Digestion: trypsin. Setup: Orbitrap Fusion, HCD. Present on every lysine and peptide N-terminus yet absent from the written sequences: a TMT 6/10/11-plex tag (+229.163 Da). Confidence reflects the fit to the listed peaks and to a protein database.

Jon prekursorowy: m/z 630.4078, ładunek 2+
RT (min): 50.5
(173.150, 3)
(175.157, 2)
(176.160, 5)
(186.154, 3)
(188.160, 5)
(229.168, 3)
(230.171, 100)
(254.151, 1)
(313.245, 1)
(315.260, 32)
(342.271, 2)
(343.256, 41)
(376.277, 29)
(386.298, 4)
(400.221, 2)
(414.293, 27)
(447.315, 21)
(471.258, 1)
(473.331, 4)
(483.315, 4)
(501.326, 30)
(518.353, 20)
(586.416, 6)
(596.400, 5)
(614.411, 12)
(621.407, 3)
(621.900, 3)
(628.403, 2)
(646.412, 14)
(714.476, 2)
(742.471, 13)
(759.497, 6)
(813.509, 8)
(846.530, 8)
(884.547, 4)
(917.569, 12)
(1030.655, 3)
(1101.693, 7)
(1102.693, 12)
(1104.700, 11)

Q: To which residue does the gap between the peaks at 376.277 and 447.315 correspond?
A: The step is 71.038; alanine (A) has residue mass 71.037 and matches it.

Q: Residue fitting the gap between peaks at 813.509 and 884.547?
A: Gap: 71.038 | Match: alanine (A) | Residue mass: 71.037

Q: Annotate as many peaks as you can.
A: tag ion at 230.171 | a1 at 315.260 | b1 at 343.256 | y1 at 376.277 | a2 at 386.298 | internal ASIQ at 400.221 | b2 at 414.293 | y2 at 447.315 | a3 at 473.331 | b3-H2O at 483.315 | b3 at 501.326 | y3 at 518.353 | a4 at 586.416 | b4-H2O at 596.400 | b4 at 614.411 | parent-H2O++ at 621.407 | parent-NH3++ at 621.900 | y4-H2O at 628.403 | y4 at 646.412 | a5 at 714.476 | b5 at 742.471 | y5 at 759.497 | b6 at 813.509 | y6 at 846.530 | b7 at 884.547 | y7 at 917.569

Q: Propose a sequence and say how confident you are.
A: IASIQAAK
Posterior probability: 99%
Competing matches: none in contention

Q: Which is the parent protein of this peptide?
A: Hulk, isoform F (hlk, E1JGY6), residues 1587 to 1594.